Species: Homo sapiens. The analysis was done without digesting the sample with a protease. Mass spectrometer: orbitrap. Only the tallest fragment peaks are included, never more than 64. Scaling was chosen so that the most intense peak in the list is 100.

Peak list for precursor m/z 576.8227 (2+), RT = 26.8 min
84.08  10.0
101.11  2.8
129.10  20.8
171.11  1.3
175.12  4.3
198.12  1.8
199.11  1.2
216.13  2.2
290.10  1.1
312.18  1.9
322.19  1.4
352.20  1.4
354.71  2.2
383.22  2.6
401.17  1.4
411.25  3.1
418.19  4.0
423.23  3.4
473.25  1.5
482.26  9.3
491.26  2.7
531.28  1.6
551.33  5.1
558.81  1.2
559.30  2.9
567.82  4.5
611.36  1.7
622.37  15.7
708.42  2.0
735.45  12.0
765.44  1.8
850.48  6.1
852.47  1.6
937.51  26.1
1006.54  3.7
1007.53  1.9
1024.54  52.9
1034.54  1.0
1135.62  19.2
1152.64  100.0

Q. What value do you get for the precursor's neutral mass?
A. From (m/z − 1.00728) × 2 we get 1151.631 Da.

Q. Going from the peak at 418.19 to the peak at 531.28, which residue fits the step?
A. The gap comes to 113.09. The residue that fits is leucine or isoleucine (L/I), residue mass 113.08.

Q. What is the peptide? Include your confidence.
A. KSSDIAKTFR
Match probability: 99%
Other possibilities: none close

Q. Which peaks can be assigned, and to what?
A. {"101.11": "a1", "175.12": "y1", "198.12": "b2-H2O", "199.11": "b2-NH3", "216.13": "b2", "290.10": "internal SSD", "322.19": "y2", "401.17": "b4-NH3", "418.19": "b4", "423.23": "y3", "531.28": "b5", "551.33": "y4", "567.82": "p-H2O^2", "622.37": "y5", "735.45": "y6", "850.48": "y7", "937.51": "y8", "1006.54": "y9-H2O", "1007.53": "y9-NH3", "1024.54": "y9", "1152.64": "p"}